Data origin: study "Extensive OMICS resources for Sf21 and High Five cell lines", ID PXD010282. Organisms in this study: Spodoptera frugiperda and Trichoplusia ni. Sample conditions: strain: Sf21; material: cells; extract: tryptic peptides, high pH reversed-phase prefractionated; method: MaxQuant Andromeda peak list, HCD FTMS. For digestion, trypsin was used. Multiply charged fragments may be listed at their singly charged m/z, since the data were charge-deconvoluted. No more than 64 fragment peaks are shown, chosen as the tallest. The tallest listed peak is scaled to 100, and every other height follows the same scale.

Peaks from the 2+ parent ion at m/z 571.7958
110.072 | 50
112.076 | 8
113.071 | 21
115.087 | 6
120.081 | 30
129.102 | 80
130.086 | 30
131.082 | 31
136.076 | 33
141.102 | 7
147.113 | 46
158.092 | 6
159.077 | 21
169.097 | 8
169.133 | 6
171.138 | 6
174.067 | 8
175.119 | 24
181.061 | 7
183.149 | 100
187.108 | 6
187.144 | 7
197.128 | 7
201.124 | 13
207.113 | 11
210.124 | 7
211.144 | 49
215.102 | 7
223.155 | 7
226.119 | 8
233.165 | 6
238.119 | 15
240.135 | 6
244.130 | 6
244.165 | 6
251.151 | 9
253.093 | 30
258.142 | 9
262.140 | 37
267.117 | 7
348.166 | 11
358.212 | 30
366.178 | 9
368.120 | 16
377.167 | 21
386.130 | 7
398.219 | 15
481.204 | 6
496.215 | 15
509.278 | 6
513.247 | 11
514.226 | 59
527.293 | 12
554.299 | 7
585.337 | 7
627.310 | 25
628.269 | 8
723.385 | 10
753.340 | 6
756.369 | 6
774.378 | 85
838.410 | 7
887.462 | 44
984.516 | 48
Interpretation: GTPLFIHDDK (prob. 0.99)
Elemental formula: C52H79N13O16 | Monoisotopic mass: 1141.5768 Da | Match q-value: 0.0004
Annotated peaks:
110.072 | 50 H immonium
112.076 | 8 ?
113.071 | 21 ?
115.087 | 6 ?
120.081 | 30 F immonium
129.102 | 80 y1-H2O
130.086 | 30 y1-NH3
131.082 | 31 a2
136.076 | 33 ?
141.102 | 7 ?
147.113 | 46 y1
158.092 | 6 ?
159.077 | 21 b2
169.097 | 8 ?
169.133 | 6 ?
171.138 | 6 ?
174.067 | 8 ?
175.119 | 24 ?
181.061 | 7 ?
183.149 | 100 int PL-CO
187.108 | 6 ?
187.144 | 7 ?
197.128 | 7 ?
201.124 | 13 ?
207.113 | 11 ?
210.124 | 7 ?
211.144 | 49 int PL
215.102 | 7 ?
223.155 | 7 int IH-CO
226.119 | 8 ?
233.165 | 6 ?
238.119 | 15 b3-H2O
240.135 | 6 ?
244.130 | 6 y2-H2O
244.165 | 6 ?
251.151 | 9 int IH
253.093 | 30 int HD
258.142 | 9 ?
262.140 | 37 y2
267.117 | 7 ?
348.166 | 11 ?
358.212 | 30 int PLF
366.178 | 9 int IHD
368.120 | 16 int HDD
377.167 | 21 y3
386.130 | 7 ?
398.219 | 15 int FIH
481.204 | 6 int IHDD
496.215 | 15 y4-H2O
509.278 | 6 ?
513.247 | 11 int FIHD
514.226 | 59 y4
527.293 | 12 ?
554.299 | 7 ?
585.337 | 7 ?
627.310 | 25 y5
628.269 | 8 ?
723.385 | 10 int PLFIHD
753.340 | 6 ?
756.369 | 6 y6-H2O
774.378 | 85 y6
838.410 | 7 ?
887.462 | 44 y7
984.516 | 48 y8